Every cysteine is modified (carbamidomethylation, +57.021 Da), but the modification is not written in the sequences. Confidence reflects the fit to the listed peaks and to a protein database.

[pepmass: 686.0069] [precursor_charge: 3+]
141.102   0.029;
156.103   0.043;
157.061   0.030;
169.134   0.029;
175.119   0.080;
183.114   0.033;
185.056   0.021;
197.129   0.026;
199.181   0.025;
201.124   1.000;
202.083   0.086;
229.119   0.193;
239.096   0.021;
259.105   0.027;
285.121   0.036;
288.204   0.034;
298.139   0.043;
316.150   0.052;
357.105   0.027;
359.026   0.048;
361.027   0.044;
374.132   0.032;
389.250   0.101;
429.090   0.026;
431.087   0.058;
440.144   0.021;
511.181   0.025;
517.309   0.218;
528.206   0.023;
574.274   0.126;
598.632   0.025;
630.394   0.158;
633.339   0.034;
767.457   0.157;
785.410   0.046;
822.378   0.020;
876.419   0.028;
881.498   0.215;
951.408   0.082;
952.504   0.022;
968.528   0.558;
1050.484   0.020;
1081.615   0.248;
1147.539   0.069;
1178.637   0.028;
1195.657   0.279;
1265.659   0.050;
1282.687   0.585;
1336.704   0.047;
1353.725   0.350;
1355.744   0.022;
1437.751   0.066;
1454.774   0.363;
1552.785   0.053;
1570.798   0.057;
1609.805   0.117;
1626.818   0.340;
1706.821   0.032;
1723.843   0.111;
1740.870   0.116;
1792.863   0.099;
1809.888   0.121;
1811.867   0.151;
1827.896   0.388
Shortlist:
1. DISNGDTASNLSNHIQTLR, 99%
Modifications: none
Calculated mass: 2054.9981 Da
Explained intensity: 83%
Bond coverage: 17 of 18
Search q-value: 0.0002
Observed mass: 2054.999 Da
Order not shown by the fragments: D1-I2
Fragment matches:
- y1, 175.119
- y2, 288.204
- y3, 389.250
- y4, 517.309
- y5, 630.394
- y6, 767.457
- y7, 881.498
- y8, 968.528
- y9, 1081.615
- y10, 1195.657
- y11, 1282.687
- y12, 1353.725
- y13, 1454.774
- y14^2+, 785.410
- y15, 1626.818
- y16, 1740.870
- y17, 1827.896
- b2, 229.119
- b3, 316.150
- y10-NH3, 1178.637
- y11-NH3, 1265.659
- y11-NH3^2+, 633.339
- y12-NH3, 1336.704
- y13-NH3, 1437.751
- y14-NH3, 1552.785
- y15-NH3, 1609.805
- y16-NH3, 1723.843
- y17-H2O, 1809.888
- b3-H2O, 298.139
- a2, 201.124
- SN internal, 202.083
- SNG internal, 259.105
- SNGD internal, 374.132

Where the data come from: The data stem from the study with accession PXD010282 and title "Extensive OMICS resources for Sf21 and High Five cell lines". The study's record names Spodoptera frugiperda and Trichoplusia ni. Conditions of this sample: strain: High Five; material: cells; extract: tryptic peptides, high pH reversed-phase prefractionated; method: MaxQuant Andromeda peak list, HCD FTMS. Protein cleavage by trypsin. Multiply charged fragments may be listed at their singly charged m/z, since the data were charge-deconvoluted.